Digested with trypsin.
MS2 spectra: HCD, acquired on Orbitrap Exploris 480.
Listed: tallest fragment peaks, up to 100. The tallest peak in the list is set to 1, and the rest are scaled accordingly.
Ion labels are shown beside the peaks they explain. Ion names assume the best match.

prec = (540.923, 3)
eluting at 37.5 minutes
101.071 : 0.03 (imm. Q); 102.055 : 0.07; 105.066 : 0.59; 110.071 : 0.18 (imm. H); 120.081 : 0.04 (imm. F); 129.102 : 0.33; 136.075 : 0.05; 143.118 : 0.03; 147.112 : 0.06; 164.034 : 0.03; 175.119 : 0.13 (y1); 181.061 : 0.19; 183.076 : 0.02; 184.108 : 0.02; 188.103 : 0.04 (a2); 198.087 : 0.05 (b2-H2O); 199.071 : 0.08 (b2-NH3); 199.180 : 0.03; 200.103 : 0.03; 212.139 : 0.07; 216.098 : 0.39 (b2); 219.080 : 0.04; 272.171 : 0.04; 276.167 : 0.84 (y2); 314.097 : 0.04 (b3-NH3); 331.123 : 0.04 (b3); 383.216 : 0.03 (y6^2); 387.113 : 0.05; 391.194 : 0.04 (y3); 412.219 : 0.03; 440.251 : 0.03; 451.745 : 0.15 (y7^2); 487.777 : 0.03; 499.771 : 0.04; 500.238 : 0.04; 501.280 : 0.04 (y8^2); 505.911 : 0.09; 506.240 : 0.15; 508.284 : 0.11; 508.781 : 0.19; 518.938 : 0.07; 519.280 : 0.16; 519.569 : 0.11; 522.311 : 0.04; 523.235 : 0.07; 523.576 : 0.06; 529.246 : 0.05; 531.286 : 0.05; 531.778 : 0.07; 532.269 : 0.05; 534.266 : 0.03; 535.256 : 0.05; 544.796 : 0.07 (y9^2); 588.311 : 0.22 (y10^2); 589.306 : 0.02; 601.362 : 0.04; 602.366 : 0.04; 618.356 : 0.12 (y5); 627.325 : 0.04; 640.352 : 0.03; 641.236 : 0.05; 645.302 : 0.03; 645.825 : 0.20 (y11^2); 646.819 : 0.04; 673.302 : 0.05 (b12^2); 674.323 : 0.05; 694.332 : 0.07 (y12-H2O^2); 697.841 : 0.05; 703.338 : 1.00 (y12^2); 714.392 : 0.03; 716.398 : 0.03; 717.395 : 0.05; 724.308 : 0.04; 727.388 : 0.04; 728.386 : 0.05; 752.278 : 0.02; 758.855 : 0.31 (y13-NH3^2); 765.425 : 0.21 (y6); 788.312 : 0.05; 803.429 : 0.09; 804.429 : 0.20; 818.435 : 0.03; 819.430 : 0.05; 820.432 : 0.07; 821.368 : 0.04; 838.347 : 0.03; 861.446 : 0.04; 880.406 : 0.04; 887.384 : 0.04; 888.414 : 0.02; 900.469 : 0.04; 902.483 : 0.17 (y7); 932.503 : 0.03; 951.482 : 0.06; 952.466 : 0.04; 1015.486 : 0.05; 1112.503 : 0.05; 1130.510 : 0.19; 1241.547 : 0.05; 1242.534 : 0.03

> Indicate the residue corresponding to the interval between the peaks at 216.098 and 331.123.
The separation is 115.025, consistent with aspartate (D) at residue mass 115.027.

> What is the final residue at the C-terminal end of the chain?
R, arginine.

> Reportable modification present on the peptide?
No reportable modification.

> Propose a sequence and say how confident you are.
SQDDSSVHFVKDTR (confidence 0.99)